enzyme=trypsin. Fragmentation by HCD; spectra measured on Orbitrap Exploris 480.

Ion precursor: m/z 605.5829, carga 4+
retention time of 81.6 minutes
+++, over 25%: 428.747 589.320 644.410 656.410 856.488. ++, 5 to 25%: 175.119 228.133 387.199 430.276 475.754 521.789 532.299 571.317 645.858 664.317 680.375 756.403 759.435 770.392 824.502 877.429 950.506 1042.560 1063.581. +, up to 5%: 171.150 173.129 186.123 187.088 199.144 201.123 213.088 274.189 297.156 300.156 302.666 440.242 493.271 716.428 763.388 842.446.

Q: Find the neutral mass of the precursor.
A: By the relation M = (m/z − 1.00728) × 4, M is 2418.302 Da.

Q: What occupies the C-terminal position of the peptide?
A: Arginine [R].

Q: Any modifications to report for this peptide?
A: No, nothing to report.

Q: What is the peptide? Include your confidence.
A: KLDHTVAGGAINLSWPDTLGVVR - 99%

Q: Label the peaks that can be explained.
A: 175.119: y1+, 274.189: y2+, 430.276: y4+, 644.410: y6+, 759.435: y7+, 856.488: y8+, 428.747: y8++, 1042.560: y9+, 521.789: y9++, 440.242: b9++, 950.506: b10+, 475.754: b10++, 1063.581: b11+, 532.299: b11++, 589.320: b12++, 645.858: b13++, 680.375: b14-H2O++, 171.150: int(VV-CO), 173.129: int(TV-CO), 199.144: int(VV), 201.123: int(TV), 213.088: int(PD), 228.133: int(IN)

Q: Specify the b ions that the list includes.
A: b9, b10, b11, b12 and b13.